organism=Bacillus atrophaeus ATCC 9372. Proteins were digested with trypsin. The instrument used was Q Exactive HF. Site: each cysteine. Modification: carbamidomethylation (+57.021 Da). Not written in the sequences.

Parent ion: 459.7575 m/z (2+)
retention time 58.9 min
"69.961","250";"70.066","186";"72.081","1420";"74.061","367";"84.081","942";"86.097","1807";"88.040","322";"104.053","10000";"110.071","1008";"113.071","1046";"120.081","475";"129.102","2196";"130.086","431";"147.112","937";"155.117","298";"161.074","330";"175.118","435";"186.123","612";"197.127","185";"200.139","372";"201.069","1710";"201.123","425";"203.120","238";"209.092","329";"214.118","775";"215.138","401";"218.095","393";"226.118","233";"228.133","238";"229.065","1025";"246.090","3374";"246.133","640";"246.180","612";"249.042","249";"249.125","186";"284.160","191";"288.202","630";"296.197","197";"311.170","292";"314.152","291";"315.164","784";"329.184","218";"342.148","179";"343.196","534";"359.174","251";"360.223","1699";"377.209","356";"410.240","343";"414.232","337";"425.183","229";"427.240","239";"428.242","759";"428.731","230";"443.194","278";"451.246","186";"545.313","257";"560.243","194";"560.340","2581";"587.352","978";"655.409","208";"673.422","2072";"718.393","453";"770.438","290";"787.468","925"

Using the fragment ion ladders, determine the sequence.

The neutral mass of the precursor (m/z 459.7575, 2+) is 917.500 Da.

Starting from water plus a proton (19.018), the y series reads from the C-terminus:
y1 147.112: +128.094 = K
y2 246.180: +99.068 = V
y3 360.223: +114.043 = N
y5 560.340: +200.117 = a gap (could be L/I + S, or T + V, in either order)
y6 673.422: +113.082 = L/I
y7 787.468: +114.046 = N
Interval from the last y ion to the full peptide (MH+): 131.04 = M

b series, N-terminal end first, starting from the mass of a proton (1.007):
b2 246.090: +245.083 = a gap (could be M + N, in either order)
b3 359.174: +113.084 = L/I

The steps fix MNL[200.117]NVK, where a mass stands for residues that they leave open. L = Leu or Ile.

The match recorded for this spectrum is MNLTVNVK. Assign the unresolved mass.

Gap 200.117 -> TV (200.116)
Whole peptide: calculated 917.500 Da, measured 917.500.

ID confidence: 99%
Peak annotations: 72.081 = V immonium | 74.061 = T immonium | 84.081 = K-NH3 immonium | 86.097 = L/I immonium | 104.053 = M immonium | 129.102 = y1-H2O | 130.086 = y1-NH3 | 147.112 = y1 | 186.123 = internal-VN-CO | 197.127 = internal-LT-H2O | 200.139 = internal-NL-CO | 201.123 = internal-TV | 214.118 = internal-VN | 215.138 = internal-LT | 218.095 = a2 | 228.133 = internal-NL | 229.065 = b2-NH3 | 246.090 = b2 | 246.180 = y2 | 311.170 = internal-NLT-H2O | 315.164 = internal-TVN | 329.184 = internal-NLT | 342.148 = b3-NH3 | 343.196 = y3-NH3 | 359.174 = b3 | 360.223 = y3 | 414.232 = internal-TVNV | 443.194 = b4-NH3 | 451.246 = precursor-NH3++ | 560.340 = y5 | 655.409 = y6-H2O | 673.422 = y6 | 770.438 = y7-NH3 | 787.468 = y7